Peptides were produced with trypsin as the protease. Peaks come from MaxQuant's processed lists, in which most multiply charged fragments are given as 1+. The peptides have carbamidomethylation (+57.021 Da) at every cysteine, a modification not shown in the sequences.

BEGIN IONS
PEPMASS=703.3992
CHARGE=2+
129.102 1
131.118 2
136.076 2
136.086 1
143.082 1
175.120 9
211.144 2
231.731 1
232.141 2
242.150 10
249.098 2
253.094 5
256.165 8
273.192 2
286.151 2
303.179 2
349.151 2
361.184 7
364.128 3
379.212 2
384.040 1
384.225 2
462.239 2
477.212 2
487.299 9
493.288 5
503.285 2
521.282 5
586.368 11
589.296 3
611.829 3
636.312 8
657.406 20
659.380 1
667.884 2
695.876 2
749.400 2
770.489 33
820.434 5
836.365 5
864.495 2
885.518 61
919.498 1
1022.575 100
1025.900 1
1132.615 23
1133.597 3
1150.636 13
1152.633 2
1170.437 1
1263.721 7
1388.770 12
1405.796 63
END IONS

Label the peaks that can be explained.
143.082 b2
175.120 y1
242.150 int. LQ
253.094 int. HD
256.165 b3
286.151 y2-NH3
303.179 y2
379.212 int. LQH
384.225 b4
487.299 y4
493.288 a5
503.285 y9-NH3^2
521.282 b5
586.368 y5
636.312 b6
657.406 y6
667.884 y12^2
749.400 b7
770.489 y7
820.434 b8
885.518 y8
919.498 b9
1022.575 y9
1132.615 y10-H2O
1133.597 y10-NH3
1150.636 y10
1263.721 y11
1405.796 prec

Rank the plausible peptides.
#1 AALQHDLAVALQR | 99%

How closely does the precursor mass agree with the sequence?
Compared with the calculated m/z (703.3991), the error amounts to +0.1 ppm.

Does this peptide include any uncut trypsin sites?
No, none.